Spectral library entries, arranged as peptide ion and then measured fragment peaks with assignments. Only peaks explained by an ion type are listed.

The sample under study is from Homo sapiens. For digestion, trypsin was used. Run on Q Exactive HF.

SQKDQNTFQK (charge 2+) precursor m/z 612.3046
129.102; 100 = y(1)-H2O,
216.098; 32 = b(2),
880.410; 30 = y(7),
147.113; 18 = y(1),
120.081; 16 = immonium F,
258.145; 16 = y(2)-NH3,
130.086; 13 = y(1)-NH3,
422.242; 10 = y(3),
257.162; 9 = y(2)-H2O,
765.390; 9 = y(6),
504.760; 9 = y(8)^2,
275.172; 8 = y(2)
Match confidence: 99%

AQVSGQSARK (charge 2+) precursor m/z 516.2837
200.103; 100 = b(2),
733.395; 82 = y(7),
832.469; 67 = y(8),
129.103; 62 = y(1)-H2O,
183.076; 38 = b(2)-NH3,
646.361; 19 = y(6),
147.112; 13 = y(1),
472.251; 13 = y(9)-NH3^2,
130.086; 8 = y(1)-NH3,
416.736; 7 = y(8)^2,
299.170; 6 = b(3),
589.341; 6 = y(5),
461.282; 5 = y(4),
471.761; 5 = y(9)-H2O^2,
367.197; 5 = y(7)^2,
172.108; 4 = a(2)
Match confidence: 99%

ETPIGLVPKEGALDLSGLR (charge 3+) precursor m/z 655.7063
628.355; 100 = y(12)^2,
183.149; 67 = internal PI-CO,
1255.701; 56 = y(12),
762.939; 37 = y(15)^2,
1030.552; 28 = y(10),
901.503; 27 = y(9),
545.344; 26 = y(5),
677.884; 24 = y(13)^2,
226.155; 22 = internal PK,
381.250; 22 = internal PIGL,
175.119; 21 = y(1),
268.167; 19 = internal PIG,
660.366; 17 = y(6),
211.143; 16 = internal PI,
579.825; 15 = y(11)^2,
171.112; 12 = internal IG,
480.318; 12 = internal PIGLV,
868.002; 12 = y(17)^2,
432.256; 11 = y(4),
203.102; 10 = a(2),
819.478; 10 = y(16)^2,
310.140; 9 = b(3)-H2O,
480.248; 8 = b(5)-H2O,
773.450; 6 = y(7),
355.196; 5 = internal PKE,
213.086; 4 = b(2)-H2O,
143.118; 4 = internal IG-CO,
231.096; 4 = b(2),
423.221; 4 = b(4)-H2O,
270.181; 4 = internal GLV,
284.196; 3 = internal IGL,
1158.633; 3 = y(11)
Match confidence: 99%

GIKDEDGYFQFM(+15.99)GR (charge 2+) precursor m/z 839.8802
957.460; 100 = y(8)-CH4SO,
1316.557; 92 = y(11)-CH4SO,
143.118; 61 = a(2),
1072.480; 60 = y(9)-CH4SO,
737.373; 55 = y(6)-CH4SO,
722.825; 54 = y(12)-CH4SO^2,
1201.526; 46 = y(10)-CH4SO,
1021.460; 43 = y(8),
414.235; 43 = b(4),
754.826; 33 = y(12)^2,
1380.547; 31 = y(11),
232.140; 30 = y(2),
801.377; 29 = y(6),
526.246; 27 = y(4),
543.276; 27 = b(5),
1136.467; 26 = y(9),
488.199; 25 = internal KDED,
462.246; 24 = y(4)-CH4SO,
658.302; 24 = b(6),
590.302; 24 = y(5)-CH4SO,
1265.517; 23 = y(10),
654.308; 20 = y(5),
807.883; 18 = parent-CH4SO^2,
396.223; 17 = b(4)-H2O,
315.178; 17 = y(3)-CH4SO,
171.114; 17 = b(2),
175.119; 10 = y(1),
373.172; 8 = internal KDE,
299.209; 8 = b(3),
878.389; 8 = b(8),
1444.656; 7 = y(12)-CH4SO,
281.198; 6 = b(3)-H2O,
379.180; 6 = y(3),
120.081; 6 = immonium F,
964.430; 6 = y(7)
Match confidence: 99%